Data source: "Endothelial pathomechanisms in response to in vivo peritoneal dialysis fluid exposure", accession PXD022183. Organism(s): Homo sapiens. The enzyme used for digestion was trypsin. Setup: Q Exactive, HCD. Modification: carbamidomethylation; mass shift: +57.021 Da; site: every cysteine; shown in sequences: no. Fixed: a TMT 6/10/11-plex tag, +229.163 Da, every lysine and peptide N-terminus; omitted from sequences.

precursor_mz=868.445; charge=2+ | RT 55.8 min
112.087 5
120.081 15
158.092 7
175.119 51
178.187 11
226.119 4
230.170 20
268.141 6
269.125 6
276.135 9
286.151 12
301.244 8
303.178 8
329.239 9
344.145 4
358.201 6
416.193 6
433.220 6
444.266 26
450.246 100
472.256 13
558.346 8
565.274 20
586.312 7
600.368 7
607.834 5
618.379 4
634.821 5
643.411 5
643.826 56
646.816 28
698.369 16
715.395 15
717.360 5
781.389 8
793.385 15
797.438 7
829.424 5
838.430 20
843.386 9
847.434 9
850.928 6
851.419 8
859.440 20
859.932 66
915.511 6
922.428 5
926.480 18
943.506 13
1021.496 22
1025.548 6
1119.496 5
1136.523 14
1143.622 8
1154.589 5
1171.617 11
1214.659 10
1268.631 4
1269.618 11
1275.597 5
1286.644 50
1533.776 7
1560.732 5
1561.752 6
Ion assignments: 175.12: y1, 303.18: y2, 450.25: y3, 565.27: y4, 793.39: y6, 922.43: y7, 1021.50: y8, 1136.52: y9, 646.82: y10²⁺, 329.24: b1, 444.27: b2, 600.37: b3, 715.40: b4, 943.51: b6, 472.26: b6²⁺, 1171.62: b8, 586.31: b8²⁺, 1286.64: b9, 643.83: b9²⁺, 717.36: b10²⁺, 781.39: b11²⁺, 158.09: y1-NH3, 286.15: y2-NH3, 433.22: y3-NH3, 1119.50: y9-NH3, 1275.60: y10-NH3, 698.37: b4-NH3, 797.44: b5-NH3, 926.48: b6-NH3, 1025.55: b7-NH3, 1154.59: b8-NH3, 1268.63: b9-H2O, 1269.62: b9-NH3, 634.82: b9-H2O²⁺, 301.24: a1, 915.51: a6, 1143.62: a8, 859.44: p-H2O²⁺, 859.93: p-NH3²⁺, 276.14: internal FQ, 344.15: internal DVE, 112.09: imm R-NH3, 120.08: imm F, 230.17: whole tag
Proposed peptide: VDRDVEVEDFQR - 0.99
Modified residues: only the fixed ones
Cleavages seen: 10 of 11
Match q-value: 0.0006
Source protein: Laminin subunit alpha-4 (LAMA4, Q16363)
Position in protein: 1379-1390
Taxon: Homo sapiens
Neutral mass: 1734.875 Da
Order not fixed by the main ion series: V7-E8